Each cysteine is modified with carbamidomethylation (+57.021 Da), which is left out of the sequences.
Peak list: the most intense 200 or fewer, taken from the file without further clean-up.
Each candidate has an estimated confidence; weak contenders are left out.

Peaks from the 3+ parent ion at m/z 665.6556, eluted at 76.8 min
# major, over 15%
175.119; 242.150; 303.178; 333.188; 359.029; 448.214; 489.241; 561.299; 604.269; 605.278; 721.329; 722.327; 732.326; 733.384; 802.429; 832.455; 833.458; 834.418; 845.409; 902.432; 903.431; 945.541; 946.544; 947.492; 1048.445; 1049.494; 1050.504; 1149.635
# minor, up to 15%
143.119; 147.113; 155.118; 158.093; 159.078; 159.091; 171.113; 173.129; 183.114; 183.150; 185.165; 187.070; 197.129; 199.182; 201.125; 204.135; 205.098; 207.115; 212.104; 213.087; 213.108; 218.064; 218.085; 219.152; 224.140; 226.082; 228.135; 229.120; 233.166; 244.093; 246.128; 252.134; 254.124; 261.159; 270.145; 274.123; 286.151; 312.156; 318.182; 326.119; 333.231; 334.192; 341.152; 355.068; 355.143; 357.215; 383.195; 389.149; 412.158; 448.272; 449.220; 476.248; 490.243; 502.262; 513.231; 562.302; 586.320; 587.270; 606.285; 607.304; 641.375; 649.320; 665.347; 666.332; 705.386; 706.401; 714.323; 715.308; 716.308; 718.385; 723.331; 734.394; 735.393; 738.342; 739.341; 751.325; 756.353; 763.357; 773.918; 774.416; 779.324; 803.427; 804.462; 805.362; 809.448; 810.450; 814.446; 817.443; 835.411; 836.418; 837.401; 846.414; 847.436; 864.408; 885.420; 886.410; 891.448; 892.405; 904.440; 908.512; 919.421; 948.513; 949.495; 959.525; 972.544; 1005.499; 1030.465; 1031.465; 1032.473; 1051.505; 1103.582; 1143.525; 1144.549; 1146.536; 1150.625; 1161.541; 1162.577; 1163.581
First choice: (+42.01)-NLNEKDYELLCLDGTR, fairly high
Modifications: acetylation on the N-terminus
Theoretical neutral mass: 1993.9415 Da
Error: +1.7 ppm
Backbone bonds with an ion: 11 of 15
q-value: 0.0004
From protein: Serotransferrin (TF, P02787)
Precursor neutral mass: 1993.945 Da
Order not fixed by the main ion series: N1-L2, N3-E4, K5-D6, G14-T15
Fragment assignments: y1-NH3 = 158.093; y1 = 175.119; a2 = 242.150; b2-H2O = 252.134; b2 = 270.145; y3 = 333.188; y3 isotope = 334.192; internal CLD = 389.149; y4 = 448.214; y4 isotope = 449.220; b4 = 513.231; y5 = 561.299; y5 isotope = 562.302; y6 = 721.329; y6 isotope = 722.327; y6 2nd isotope = 723.331; b6-H2O = 738.342; b6-H2O isotope = 739.341; b6 = 756.353; y7 = 834.418; b7 = 919.421; y8 = 947.492; b9-H2O = 1143.525; b9 = 1161.541

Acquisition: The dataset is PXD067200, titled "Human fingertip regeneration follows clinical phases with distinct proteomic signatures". The sample is from Homo sapiens. The protease used was trypsin. MS/MS acquired on Q Exactive HF.